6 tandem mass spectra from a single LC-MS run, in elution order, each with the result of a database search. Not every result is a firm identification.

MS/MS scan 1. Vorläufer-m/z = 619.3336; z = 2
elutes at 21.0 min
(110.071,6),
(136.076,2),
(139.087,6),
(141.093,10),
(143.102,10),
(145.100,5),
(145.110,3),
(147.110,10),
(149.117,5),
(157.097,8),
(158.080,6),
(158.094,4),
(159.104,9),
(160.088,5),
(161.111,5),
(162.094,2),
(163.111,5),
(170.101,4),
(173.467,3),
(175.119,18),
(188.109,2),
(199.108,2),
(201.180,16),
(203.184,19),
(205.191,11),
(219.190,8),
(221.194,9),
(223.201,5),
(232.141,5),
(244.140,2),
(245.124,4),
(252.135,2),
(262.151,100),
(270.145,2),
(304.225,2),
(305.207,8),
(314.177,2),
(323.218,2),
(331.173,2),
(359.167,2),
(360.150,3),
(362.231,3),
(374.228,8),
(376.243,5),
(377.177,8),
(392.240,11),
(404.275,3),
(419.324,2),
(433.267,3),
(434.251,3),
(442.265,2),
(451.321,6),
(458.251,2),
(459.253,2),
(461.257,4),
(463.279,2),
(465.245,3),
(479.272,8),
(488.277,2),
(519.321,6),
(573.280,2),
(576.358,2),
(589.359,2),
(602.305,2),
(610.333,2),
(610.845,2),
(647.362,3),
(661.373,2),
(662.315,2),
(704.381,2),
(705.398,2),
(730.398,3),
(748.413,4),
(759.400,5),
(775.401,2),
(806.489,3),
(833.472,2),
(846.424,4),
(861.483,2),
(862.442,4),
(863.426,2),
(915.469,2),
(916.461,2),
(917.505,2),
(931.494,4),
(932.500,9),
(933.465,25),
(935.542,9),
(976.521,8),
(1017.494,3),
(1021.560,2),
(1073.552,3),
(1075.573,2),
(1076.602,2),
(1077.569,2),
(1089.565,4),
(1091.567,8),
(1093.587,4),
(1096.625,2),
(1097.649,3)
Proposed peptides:
1. (itraq8)-ASLEQTER: 0.75
Identified fragments: y1 = 175.119, b1 = 376.243, y7 = 862.442, y1-NH3 = 158.094, b4 = 705.398, y5 = 662.315, b2 = 463.279, y6 = 775.401, p-H2O++ = 610.333, b3 = 576.358, b5 = 833.472, b6-NH3 = 917.505

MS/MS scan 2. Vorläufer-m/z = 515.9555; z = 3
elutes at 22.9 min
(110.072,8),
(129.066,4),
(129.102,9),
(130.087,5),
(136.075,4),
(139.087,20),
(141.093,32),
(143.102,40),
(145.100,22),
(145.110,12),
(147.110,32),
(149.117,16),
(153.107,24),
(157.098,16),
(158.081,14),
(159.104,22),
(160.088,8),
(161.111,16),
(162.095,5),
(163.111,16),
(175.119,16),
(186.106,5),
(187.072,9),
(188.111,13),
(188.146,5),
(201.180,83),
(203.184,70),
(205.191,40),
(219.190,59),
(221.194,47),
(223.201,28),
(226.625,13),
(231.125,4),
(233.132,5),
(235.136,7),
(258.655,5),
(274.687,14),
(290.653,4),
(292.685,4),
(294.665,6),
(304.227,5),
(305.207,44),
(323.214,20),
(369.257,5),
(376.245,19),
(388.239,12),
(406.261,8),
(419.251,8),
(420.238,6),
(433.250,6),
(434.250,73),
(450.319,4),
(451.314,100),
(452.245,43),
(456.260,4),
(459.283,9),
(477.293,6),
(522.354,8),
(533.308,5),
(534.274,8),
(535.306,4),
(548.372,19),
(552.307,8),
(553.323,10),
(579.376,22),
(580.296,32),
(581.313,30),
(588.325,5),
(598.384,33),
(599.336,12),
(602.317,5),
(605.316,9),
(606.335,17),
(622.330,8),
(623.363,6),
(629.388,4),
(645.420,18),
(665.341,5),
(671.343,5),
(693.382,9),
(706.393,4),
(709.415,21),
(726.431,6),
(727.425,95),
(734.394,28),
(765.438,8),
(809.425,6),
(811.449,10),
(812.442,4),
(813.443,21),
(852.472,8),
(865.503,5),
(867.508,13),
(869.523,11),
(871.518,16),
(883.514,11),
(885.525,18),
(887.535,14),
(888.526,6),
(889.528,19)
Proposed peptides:
1. (itraq8)-M(ox)QLSGEGAK(itraq8) isolated at M+1: 0.85
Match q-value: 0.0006
Order taken from the database: G5-E6
Identified fragments: y1 = 451.314, b1 = 452.245, b2 = 580.296, y3 = 579.376, b3 = 693.382, y2 = 522.354, y5 = 765.438, a2 = 552.307, y6 = 852.472, b3-CH4SO = 629.388

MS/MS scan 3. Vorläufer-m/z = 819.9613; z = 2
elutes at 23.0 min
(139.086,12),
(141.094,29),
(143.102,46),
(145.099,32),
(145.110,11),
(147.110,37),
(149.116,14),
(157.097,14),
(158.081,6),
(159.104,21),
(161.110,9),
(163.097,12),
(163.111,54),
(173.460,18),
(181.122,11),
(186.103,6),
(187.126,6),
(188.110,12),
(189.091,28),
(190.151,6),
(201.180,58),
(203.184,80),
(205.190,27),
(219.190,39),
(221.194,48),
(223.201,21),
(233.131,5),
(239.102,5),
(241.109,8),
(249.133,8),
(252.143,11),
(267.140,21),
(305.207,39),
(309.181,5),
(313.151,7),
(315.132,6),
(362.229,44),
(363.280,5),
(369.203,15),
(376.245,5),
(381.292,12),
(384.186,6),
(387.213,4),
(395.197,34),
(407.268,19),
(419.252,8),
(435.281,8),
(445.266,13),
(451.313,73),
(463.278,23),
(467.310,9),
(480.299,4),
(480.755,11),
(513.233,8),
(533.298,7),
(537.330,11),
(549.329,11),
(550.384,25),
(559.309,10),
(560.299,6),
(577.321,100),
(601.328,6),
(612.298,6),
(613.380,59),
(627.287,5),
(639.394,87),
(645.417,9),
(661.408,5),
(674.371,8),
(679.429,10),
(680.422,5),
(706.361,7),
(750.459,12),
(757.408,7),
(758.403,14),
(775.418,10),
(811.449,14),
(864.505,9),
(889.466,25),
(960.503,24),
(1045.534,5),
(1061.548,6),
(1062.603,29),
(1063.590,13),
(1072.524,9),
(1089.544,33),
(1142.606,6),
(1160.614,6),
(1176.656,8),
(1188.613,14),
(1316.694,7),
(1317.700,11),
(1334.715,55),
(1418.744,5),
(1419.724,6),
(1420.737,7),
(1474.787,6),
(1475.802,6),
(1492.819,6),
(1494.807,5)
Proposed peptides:
1. (itraq8)-GTNPTNAEVK(itraq8): 0.99
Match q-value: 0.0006
Order taken from the database: none
Identified fragments: b3 = 577.321, y1 = 451.313, b1 = 362.229, b8 = 1089.544, y7 = 1062.603, y2 = 550.384, b6 = 889.466, b7 = 960.503, b2 = 463.278, p-NH3++ = 811.449, b5-NH3 = 758.403, b9 = 1188.613, b2-H2O = 445.266, y4 = 750.459, a3 = 549.329, b3-H2O = 559.309, y3 = 679.429, b5 = 775.418, y5 = 864.505, b8-NH3 = 1072.524, y8 = 1176.656, a2 = 435.281, b4 = 674.371, b5-H2O = 757.408, int(TNP) = 313.151, b3-NH3 = 560.299, a8 = 1061.548, int(PTNAEV) = 612.298, int(PTNA) = 384.186, a9 = 1160.614, y3-H2O = 661.408

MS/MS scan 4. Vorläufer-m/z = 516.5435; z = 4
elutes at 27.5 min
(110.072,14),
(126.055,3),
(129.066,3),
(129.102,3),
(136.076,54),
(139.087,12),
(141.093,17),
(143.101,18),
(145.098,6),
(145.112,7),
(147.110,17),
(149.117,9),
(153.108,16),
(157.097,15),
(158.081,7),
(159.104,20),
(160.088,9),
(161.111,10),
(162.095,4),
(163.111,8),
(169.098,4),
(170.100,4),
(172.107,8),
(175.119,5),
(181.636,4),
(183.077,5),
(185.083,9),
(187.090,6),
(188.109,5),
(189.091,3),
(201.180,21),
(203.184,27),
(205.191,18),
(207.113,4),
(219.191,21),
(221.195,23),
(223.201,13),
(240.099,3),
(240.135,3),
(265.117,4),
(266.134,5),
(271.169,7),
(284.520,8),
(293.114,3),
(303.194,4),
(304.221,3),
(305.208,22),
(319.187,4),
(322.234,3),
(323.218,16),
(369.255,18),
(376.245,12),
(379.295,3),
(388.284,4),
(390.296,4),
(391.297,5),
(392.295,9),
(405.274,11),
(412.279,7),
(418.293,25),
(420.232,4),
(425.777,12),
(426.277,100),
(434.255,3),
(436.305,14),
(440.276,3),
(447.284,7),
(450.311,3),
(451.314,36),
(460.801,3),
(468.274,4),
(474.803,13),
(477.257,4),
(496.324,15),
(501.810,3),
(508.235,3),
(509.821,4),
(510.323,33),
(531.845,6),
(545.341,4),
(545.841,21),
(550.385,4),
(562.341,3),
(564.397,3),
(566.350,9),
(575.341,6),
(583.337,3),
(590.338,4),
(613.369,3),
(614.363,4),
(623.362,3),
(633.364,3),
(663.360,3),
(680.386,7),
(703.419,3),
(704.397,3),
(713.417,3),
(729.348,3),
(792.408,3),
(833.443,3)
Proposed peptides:
1. (itraq8)-K(itraq8)NPAAYENDK(itraq8) isolated at M+1: 0.95
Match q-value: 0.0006
Order taken from the database: Y6-E7, N8-D9
Identified fragments: b2++ = 426.277, Imm-Y = 136.076, y1 = 451.314, b4++ = 510.323, intact tag = 305.208, b5++ = 545.841, b1++ = 369.255, b3++ = 474.803, y3 = 680.386, y3-NH3 = 663.360, b4-NH3++ = 501.810

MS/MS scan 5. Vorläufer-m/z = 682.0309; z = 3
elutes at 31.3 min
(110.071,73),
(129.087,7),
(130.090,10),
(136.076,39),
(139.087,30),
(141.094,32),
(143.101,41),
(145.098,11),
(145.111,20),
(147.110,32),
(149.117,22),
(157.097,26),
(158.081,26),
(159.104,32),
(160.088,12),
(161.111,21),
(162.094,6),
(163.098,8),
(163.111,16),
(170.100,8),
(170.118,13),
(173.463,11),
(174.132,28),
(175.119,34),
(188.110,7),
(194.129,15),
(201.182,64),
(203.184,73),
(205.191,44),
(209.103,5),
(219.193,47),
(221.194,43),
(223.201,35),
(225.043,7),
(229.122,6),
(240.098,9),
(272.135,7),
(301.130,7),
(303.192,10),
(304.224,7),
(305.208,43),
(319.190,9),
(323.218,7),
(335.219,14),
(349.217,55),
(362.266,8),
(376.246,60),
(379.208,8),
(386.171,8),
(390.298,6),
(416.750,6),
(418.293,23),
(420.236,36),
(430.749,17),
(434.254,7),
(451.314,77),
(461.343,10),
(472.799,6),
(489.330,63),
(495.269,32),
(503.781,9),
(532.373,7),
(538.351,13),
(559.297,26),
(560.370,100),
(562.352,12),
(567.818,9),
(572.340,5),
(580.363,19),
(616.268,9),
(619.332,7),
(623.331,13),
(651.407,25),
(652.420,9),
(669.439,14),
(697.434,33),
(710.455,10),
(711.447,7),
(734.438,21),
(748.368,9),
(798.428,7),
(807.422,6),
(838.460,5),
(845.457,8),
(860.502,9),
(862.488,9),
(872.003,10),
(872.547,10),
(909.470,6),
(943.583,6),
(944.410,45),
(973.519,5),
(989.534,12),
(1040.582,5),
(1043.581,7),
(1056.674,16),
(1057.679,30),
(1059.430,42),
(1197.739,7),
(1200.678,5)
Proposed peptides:
1. (itraq8)-AIAHYEQQM(ox)AEK(itraq8) isolated at M+1: 0.99
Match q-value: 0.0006
Order taken from the database: none
Identified fragments: b3 = 560.370, y1 = 451.314, Imm-H = 110.071, b2 = 489.330, b1 = 376.246, b4++ = 349.217, Imm-Y = 136.076, b4 = 697.434, b6++ = 495.269, b7++ = 559.297, y3 = 651.407, y4-CH4SO = 734.438, y2 = 580.363, b5++ = 430.749, b8++ = 623.331, y2-H2O = 562.352, b6 = 989.534, a2 = 461.343, y5-CH4SO = 862.488, b5 = 860.502, y4 = 798.428, a3 = 532.373, y5-NH3 = 909.470

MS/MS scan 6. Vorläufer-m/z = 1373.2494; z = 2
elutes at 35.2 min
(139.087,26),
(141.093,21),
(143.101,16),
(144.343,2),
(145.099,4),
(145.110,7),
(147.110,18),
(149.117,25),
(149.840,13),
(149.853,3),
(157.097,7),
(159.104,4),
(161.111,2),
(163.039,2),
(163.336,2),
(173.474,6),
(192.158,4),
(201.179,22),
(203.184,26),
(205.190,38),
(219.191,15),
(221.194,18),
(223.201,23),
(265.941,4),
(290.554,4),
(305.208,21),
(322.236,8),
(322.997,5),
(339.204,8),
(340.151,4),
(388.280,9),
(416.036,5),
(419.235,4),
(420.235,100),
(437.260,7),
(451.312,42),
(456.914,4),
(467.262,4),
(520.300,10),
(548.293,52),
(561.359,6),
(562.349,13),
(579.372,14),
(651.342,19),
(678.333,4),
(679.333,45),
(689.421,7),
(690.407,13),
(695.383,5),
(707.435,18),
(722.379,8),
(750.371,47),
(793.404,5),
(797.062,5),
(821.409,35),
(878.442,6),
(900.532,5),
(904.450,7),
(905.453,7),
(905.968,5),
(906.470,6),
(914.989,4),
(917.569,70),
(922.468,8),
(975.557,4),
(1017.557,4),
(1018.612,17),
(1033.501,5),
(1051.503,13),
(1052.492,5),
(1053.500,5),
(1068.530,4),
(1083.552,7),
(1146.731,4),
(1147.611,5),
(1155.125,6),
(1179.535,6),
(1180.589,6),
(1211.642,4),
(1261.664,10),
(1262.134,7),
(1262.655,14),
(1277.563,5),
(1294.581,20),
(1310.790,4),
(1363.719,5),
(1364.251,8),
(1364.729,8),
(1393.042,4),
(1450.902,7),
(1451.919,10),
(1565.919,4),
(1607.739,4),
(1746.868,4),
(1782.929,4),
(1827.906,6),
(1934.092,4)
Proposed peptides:
1. (itraq8)-DQMAATEQDK(itraq8)TPLQQK(itraq8) isolated at M+1: 0.99
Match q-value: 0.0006
Order taken from the database: P12-L13
Identified fragments: b1 = 420.235, y5 = 917.569, b2 = 548.293, b4 = 750.371, b3 = 679.333, y1 = 451.312, b5 = 821.409, intact tag = 305.208, b9 = 1294.581, a3 = 651.342, y3 = 707.435, y6 = 1018.612, y2 = 579.372, b7 = 1051.503, y2-NH3 = 562.349, y3-NH3 = 690.407, a2 = 520.300, b6 = 922.468, a4 = 722.379, p-NH3++ = 1364.251, b11-H2O++ = 905.453, b6-H2O = 904.450, y3-H2O = 689.421, b14++ = 1083.552, y7 = 1450.902, b11 = 1827.906, b11-NH3++ isotope = 906.470, y2-H2O = 561.359, b8 = 1179.535, b9-NH3 = 1277.563, b7-H2O = 1033.501, p-H2O++ = 1363.719, b11-NH3++ = 905.968, y5-NH3 = 900.532, b15++ = 1147.611, y8 = 1565.919

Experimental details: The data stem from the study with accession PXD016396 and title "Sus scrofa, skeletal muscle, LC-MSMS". The sample under study is from Sus scrofa domesticus. Conditions of this sample: run type: fraction series; strain: Duroc x Landrace x Large White crossbred; material: longissimus dorsi skeletal muscle; multiplexed diets: control (1.31% lysine), lysine deficiency (0.83% lysine), lysine rescue, pooled reference; fraction: 8. enzyme=trypsin. The measurements used Orbitrap Fusion as the mass spectrometer and HCD for fragmentation.